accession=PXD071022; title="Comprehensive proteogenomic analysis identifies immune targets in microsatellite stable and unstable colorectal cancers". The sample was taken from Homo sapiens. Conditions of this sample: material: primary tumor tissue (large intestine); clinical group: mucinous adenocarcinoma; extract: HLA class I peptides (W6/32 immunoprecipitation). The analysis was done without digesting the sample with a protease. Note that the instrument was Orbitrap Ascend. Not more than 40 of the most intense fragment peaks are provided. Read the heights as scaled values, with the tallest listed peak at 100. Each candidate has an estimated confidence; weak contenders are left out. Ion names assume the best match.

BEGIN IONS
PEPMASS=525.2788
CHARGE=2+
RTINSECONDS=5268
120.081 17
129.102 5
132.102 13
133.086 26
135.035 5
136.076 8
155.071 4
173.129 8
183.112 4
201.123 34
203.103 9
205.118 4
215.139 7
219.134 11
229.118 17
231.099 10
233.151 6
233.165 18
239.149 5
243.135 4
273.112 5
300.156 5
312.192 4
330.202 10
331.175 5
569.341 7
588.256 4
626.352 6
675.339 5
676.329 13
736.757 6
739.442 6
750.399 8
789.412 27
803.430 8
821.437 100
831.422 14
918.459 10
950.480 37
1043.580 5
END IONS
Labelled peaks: 132.102 = y1 +I, 219.134 = y2 +S, 750.399 = y6, 821.437 = y7 +A, 950.480 = y8 +E, 229.118 = b2 +VE, 300.156 = b3 +A, 569.341 = b5 +LR, 831.422 = b7 +MM, 918.459 = b8 +S, 803.430 = y7-H2O, 201.123 = a2
Call: VEALRMMSI
ID confidence: 99%
Competing matches: none in contention
Modified residues: none
Chemical formula: C44H80N12O13S2
Precursor error: +2.0 ppm
Backbone bonds with an ion: 6 of 8
From protein: Rab GTPase-activating protein 1 (RABGAP1, Q9Y3P9)
Position in protein: 165-173
Protein's organism: Homo sapiens
Neutral mass: 1048.543 Da
Order not fixed by the main ion series: L4-R5